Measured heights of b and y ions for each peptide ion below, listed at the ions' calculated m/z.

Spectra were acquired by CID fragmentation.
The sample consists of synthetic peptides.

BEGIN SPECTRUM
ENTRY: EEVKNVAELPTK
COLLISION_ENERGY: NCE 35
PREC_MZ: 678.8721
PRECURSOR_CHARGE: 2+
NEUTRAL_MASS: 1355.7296
248.1605:0.080 [y2] 259.0925:0.150 [b2] 329.6921:0.020 [y6 2+] 345.2133:0.660 [y3] 350.1872:0.020 [b6 2+]
358.1609:0.100 [b3] 379.2263:0.020 [y7 2+] 385.7058:0.060 [b7 2+] 436.2478:0.030 [y8 2+] 450.2271:0.060 [b8 2+]
458.2973:1.000 [y4] 486.2558:0.160 [b4] 500.2953:0.280 [y9 2+] 506.7691:0.030 [b9 2+] 549.8295:0.890 [y10 2+]
555.2955:0.050 [b10 2+] 587.3399:0.280 [y5] 600.2988:0.100 [b5] 605.8193:0.250 [b11 2+] 614.3508:0.250 [y11 2+]
658.3770:0.740 [y6] 699.3672:0.110 [b6] 757.4454:0.330 [y7] 770.4043:0.040 [b7] 871.4883:0.910 [y8]
899.4469:0.410 [b8] 999.5833:0.360 [y9] 1012.5309:0.310 [b9] 1098.6517:0.150 [y10] 1210.6313:0.070 [b11]
END SPECTRUM

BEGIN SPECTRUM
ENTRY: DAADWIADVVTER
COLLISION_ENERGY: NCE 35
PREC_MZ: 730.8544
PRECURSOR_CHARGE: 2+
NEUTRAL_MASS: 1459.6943
258.1085:0.020 [b3] 304.1616:0.040 [y2] 373.1354:0.090 [b4] 405.2092:0.300 [y3] 504.2776:0.250 [y4]
544.7904:0.010 [y9 2+] 559.2147:0.270 [b5] 602.3038:0.010 [y10 2+] 603.3461:0.110 [y5] 637.8224:0.030 [y11 2+]
672.2988:0.470 [b6] 673.3409:0.150 [y12 2+] 718.3730:0.210 [y6] 743.3359:0.120 [b7] 789.4101:1.000 [y7]
858.3629:0.050 [b8] 902.4942:0.570 [y8] 957.4312:0.170 [b9] 1056.4996:0.240 [b10] 1088.5735:0.170 [y9]
1157.5474:0.040 [b11] 1203.6005:0.090 [y10] 1274.6376:0.010 [y11] 1286.5900:0.010 [b12]
END SPECTRUM

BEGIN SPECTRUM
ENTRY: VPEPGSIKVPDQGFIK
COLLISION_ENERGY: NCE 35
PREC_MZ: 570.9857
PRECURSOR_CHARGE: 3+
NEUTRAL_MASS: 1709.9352
197.1284:0.030 [b2] 326.1711:0.060 [b3] 402.7162:0.180 [y7 2+] 404.7318:0.050 [b8 2+] 452.2504:0.060 [y8 2+]
454.2660:0.090 [b9 2+] 516.2979:0.020 [y9 2+] 560.3058:0.060 [b11 2+] 592.3453:0.070 [y5] 616.3559:0.010 [y11 2+]
644.8666:0.030 [y12 2+] 680.3614:0.030 [b7] 693.3930:1.000 [y13 2+] 707.3723:0.020 [y6] 726.3801:0.010 [b14 2+]
757.9143:0.230 [y14 2+] 782.9221:0.030 [b15 2+] 804.4250:0.240 [y7] 806.4407:0.370 [y15 2+] 808.4564:0.070 [b8]
903.4935:0.030 [y8] 907.5247:0.040 [b9]
END SPECTRUM

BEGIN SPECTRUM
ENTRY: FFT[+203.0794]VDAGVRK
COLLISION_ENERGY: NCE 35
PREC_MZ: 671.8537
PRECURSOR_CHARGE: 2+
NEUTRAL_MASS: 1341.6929
295.1441:0.100 [b2] 303.2139:0.040 [y2] 402.2823:0.040 [y3] 459.3038:0.080 [y4] 524.7853:0.110 [y8 2+]
530.3409:1.000 [y5] 598.8010:0.040 [b9 2+] 599.2712:0.040 [b3] 645.3679:0.230 [y6] 744.4363:0.190 [y7]
813.3665:0.140 [b5] 1048.5634:0.060 [y8] 1195.6317:0.010 [y9] 1196.5946:0.040 [b9]
END SPECTRUM

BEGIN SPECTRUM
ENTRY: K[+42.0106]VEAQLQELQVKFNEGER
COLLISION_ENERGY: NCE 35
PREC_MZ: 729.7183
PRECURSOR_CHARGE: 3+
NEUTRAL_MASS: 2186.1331
270.1812:0.050 [b2] 361.1830:0.010 [y3] 399.2238:0.030 [b3] 470.2609:0.020 [b4] 553.7831:0.010 [y9 2+]
598.3195:0.020 [b5] 604.2686:0.010 [y5] 610.3251:0.020 [y10 2+] 674.8464:0.020 [y11 2+] 711.4036:0.020 [b6]
738.8757:0.020 [y12 2+] 751.3369:0.030 [y6] 795.4177:0.090 [y13 2+] 859.4470:0.090 [y14 2+] 879.4319:0.030 [y7]
894.9656:0.250 [y15 2+] 942.4967:0.010 [b16 2+] 959.4869:1.000 [y16 2+] 968.5048:0.010 [b8] 978.5003:0.010 [y8]
1009.0211:0.070 [y17 2+]
END SPECTRUM

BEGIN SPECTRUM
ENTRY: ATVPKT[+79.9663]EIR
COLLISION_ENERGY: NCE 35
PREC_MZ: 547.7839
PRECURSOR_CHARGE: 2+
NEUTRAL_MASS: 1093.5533
173.0921:0.010 [b2] 175.1190:0.040 [y1] 288.2030:0.320 [y2] 363.6809:0.190 [y5 2+] 412.2073:1.000 [y6 2+]
417.2456:0.060 [y3] 461.7415:0.300 [y7 2+] 497.3082:0.040 [b5] 512.2654:0.040 [y8 2+] 598.2596:0.020 [y4]
678.3222:0.010 [b6] 726.3546:0.080 [y5] 807.3648:0.060 [b7] 823.4073:0.490 [y6] 920.4489:0.030 [b8]
922.4758:0.020 [y7]
END SPECTRUM

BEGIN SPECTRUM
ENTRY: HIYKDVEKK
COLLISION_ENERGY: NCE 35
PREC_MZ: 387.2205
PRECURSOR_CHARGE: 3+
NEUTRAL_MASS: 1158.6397
147.1128:0.170 [y1] 251.1503:0.440 [b2] 252.1630:0.270 [y4 2+] 271.6579:0.060 [b4 2+] 275.2078:0.270 [y2]
309.6765:0.640 [y5 2+] 329.1714:0.660 [b5 2+] 373.7240:0.050 [y6 2+] 378.7056:0.240 [b6 2+] 404.2504:0.160 [y3]
414.2136:0.140 [b3] 443.2269:0.290 [b7 2+] 455.2556:0.350 [y7 2+] 503.3188:0.480 [y4] 507.2744:1.000 [b8 2+]
511.7977:0.450 [y8 2+] 542.3085:0.170 [b4] 618.3457:0.180 [y5] 657.3355:0.060 [b5] 746.4407:0.020 [y6]
885.4465:0.060 [b7]
END SPECTRUM

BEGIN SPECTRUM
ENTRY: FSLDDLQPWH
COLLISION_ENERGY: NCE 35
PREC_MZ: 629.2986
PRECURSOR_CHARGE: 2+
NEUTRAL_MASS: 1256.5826
235.1077:0.050 [b2] 342.1561:0.030 [y2] 439.2088:1.000 [y3] 463.2187:0.070 [b4] 512.2484:0.110 [y8 2+]
555.7643:0.020 [y9 2+] 567.2674:0.140 [y4] 578.2457:0.100 [b5] 680.3515:0.150 [y5] 691.3297:0.110 [b6]
795.3784:0.160 [y6] 819.3883:0.490 [b7] 910.4053:0.220 [y7] 916.4411:0.020 [b8] 1023.4894:0.180 [y8]
1102.5204:0.030 [b9] 1110.5215:0.030 [y9]
END SPECTRUM

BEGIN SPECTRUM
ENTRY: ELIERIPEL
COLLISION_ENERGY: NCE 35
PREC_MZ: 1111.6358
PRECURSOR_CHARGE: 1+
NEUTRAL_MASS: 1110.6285
356.2180:0.030 [b3] 358.1973:0.040 [y3] 471.2813:0.030 [y4] 485.2606:0.030 [b4] 627.3824:0.500 [y5]
641.3617:0.840 [b5] 754.4457:0.370 [b6] 756.4250:0.050 [y6] 851.4985:0.060 [b7] 869.5091:0.100 [y7]
980.5411:1.000 [b8] 982.5931:0.640 [y8]
END SPECTRUM

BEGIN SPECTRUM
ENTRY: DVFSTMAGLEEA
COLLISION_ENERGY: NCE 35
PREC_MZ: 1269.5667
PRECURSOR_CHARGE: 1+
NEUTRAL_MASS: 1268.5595
518.2457:0.010 [y5] 589.2828:0.080 [y6] 681.2913:0.060 [b6] 720.3232:0.080 [y7] 752.3284:0.210 [b7]
809.3498:0.190 [b8] 821.3710:0.050 [y8] 908.4030:0.060 [y9] 922.4339:0.780 [b9] 1051.4764:0.800 [b10]
1055.4714:0.070 [y10] 1154.5398:0.020 [y11] 1180.5190:1.000 [b11]
END SPECTRUM

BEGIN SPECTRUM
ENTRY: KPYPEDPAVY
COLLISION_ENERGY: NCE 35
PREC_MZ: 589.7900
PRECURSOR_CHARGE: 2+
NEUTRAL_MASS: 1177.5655
182.0812:0.110 [y1] 226.1550:0.030 [b2] 281.1496:0.080 [y2] 389.2183:0.100 [b3] 449.2395:0.180 [y4]
499.2531:1.000 [b9 2+] 615.3137:0.010 [b5] 730.3406:0.150 [b6] 790.3618:0.040 [y7] 898.4305:0.300 [b8]
953.4251:0.040 [y8] 997.4989:0.540 [b9]
END SPECTRUM